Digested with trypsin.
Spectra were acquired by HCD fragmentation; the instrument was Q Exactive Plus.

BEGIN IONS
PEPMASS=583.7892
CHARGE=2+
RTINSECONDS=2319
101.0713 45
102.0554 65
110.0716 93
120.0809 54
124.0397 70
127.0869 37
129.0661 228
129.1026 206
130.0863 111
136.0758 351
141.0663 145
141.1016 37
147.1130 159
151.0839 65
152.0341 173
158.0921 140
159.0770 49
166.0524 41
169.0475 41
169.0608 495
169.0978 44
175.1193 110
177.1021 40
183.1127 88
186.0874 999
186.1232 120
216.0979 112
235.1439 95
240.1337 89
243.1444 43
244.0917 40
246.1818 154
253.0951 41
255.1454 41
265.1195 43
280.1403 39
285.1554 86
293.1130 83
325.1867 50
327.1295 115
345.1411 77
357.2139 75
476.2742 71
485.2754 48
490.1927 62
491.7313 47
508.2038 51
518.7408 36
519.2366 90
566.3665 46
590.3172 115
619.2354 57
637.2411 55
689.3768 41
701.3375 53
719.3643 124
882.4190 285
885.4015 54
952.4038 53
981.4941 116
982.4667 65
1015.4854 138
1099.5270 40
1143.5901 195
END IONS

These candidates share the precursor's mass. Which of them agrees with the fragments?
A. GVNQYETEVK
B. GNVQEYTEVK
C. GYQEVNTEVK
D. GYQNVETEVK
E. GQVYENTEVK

E, namely GQVYENTEVK. Matched fragment ions of the b and y series: 3 for A, 3 for B, 5 for C, 3 for D and 9 for E.

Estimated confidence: near certain, 99%
Matched peaks:
101.0713 immonium Q
102.0554 immonium E
129.1026 y1-H2O
130.0863 y1-NH3
136.0758 immonium Y
147.1130 y1
158.0921 a2
169.0608 b2-NH3
186.0874 b2
216.0979 internal NT
244.0917 internal EN
246.1818 y2
265.1195 internal YE-CO
285.1554 b3
293.1130 internal YE
327.1295 internal ENT-H2O
345.1411 internal ENT
357.2139 y3-H2O
476.2742 y4
508.2038 internal YENT
590.3172 y5
701.3375 y6-H2O
719.3643 y6
882.4190 y7
981.4941 y8